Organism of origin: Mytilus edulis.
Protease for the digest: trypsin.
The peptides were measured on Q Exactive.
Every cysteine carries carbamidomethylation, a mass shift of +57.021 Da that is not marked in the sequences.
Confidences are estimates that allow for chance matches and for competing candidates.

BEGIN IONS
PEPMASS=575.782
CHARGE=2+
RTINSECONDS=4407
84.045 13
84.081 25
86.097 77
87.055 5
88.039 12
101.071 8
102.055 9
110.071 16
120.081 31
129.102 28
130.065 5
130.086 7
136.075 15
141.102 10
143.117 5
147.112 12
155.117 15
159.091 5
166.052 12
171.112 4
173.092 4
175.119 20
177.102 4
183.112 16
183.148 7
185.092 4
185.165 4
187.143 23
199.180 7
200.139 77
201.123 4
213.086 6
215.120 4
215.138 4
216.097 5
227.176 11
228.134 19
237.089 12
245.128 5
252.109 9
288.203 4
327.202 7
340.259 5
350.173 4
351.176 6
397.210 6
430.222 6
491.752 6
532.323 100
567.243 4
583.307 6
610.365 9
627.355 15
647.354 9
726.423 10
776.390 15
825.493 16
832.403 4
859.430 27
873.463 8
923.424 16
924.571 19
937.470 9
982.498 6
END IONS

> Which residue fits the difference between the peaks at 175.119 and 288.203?
Peak-to-peak difference 113.084; matches leucine or isoleucine (L/I), residue mass 113.084.

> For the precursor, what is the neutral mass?
1149.549 Da, found by subtracting 1.00728 from the m/z and multiplying the difference by 2.

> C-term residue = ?
Arginine, written R.

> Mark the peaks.
175.119 = y1+ +R, 288.203 = y2+ +I, 532.323 = y4+ +PF, 647.354 = y5+ +D, 776.390 = y6+ +E, 923.424 = y7+ +M(+15.99), 228.134 = b2+ +NI, 859.430 = y7-CH4SO+, 87.055 = a1+, 200.139 = a2+, 185.092 = DP-CO internal, 213.086 = DP internal, 245.128 = PF internal, 84.045 = E-H2O immonium, 86.097 = L/I immonium, 88.039 = D immonium, 102.055 = E immonium, 120.081 = F immonium

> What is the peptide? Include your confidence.
NIM(+15.99)EDPFIR (very strong)
Likely also present: NIVVVPNIQR, charge 2, m/z 576.35; its peaks: 327.202 = b3+, 627.355 = y5+, 726.423 = y6+, 825.493 = y7+